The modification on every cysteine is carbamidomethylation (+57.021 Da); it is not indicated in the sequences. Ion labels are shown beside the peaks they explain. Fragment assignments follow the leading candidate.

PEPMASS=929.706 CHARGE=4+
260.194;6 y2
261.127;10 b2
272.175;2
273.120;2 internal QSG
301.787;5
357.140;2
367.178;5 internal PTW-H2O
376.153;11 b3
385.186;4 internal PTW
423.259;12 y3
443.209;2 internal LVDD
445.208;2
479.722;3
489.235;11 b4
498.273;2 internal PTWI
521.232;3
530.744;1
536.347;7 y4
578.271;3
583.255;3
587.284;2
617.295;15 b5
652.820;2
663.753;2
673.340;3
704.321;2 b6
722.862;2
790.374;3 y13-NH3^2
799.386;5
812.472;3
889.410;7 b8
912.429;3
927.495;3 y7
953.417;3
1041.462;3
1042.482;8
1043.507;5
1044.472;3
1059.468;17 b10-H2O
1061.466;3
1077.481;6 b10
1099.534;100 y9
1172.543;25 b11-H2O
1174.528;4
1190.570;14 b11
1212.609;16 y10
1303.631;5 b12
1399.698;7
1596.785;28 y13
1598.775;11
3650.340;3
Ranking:
#1 M[+15.9949]LDIQSGQSTLLVDDLSASEPTWIGDDEFLYLK: 0.99
Elemental formula: C165H255N37O58S
Calculated mass: 3714.7862 Da
Cleavages seen: 16 of 32
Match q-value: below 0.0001
Measured neutral mass: 3714.795 Da
Residues whose order the peaks leave open: M1-L2, G7-Q8, S9-T10, V13-E20, P21-W23, G25-D26, D27-F29, L32-K33

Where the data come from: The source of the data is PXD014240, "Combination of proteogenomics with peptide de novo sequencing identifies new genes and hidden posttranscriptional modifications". This sample is of Sordaria macrospora origin. Sample details: strain: R19027 (wild type); genotype: wild type; genome: PRJNA391581; material: mycelium; time: 7 days; medium: BMM liquid medium; method: trypsin digestion, pH 8. The protease here was trypsin.